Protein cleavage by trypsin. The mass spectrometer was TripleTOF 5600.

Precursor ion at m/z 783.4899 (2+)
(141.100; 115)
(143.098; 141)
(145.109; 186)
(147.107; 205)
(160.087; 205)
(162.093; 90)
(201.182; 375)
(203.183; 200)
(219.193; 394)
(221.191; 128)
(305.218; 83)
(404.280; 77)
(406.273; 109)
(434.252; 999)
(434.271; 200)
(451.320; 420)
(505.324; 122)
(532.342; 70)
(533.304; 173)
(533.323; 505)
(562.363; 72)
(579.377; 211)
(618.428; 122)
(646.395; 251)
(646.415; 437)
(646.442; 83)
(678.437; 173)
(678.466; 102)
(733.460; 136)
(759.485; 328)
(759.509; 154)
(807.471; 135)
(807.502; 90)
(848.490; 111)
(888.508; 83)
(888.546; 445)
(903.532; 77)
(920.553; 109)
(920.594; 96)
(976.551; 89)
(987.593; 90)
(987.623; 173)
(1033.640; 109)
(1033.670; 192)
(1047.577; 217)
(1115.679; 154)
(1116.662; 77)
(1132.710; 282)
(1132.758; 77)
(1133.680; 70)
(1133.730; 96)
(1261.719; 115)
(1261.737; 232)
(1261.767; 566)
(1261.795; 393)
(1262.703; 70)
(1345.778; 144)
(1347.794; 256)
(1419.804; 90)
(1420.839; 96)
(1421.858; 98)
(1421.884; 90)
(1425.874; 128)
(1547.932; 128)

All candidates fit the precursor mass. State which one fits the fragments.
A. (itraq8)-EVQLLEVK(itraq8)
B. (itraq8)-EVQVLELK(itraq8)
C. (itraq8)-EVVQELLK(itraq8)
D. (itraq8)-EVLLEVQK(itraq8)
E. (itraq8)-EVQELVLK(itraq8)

Option D. Looking at matched b and y ions, we get 6 for A, 6 for B, 6 for C, 13 for D and 6 for E.

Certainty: 99%
Ions assigned:
451.320	y1
579.377	y2
678.437	y3
807.502	y4
1033.670	y6
1132.710	y7
434.252	b1
533.323	b2
646.415	b3
759.485	b4
888.546	b5
987.593	b6
1115.679	b7
903.532	y5-NH3
505.324	a2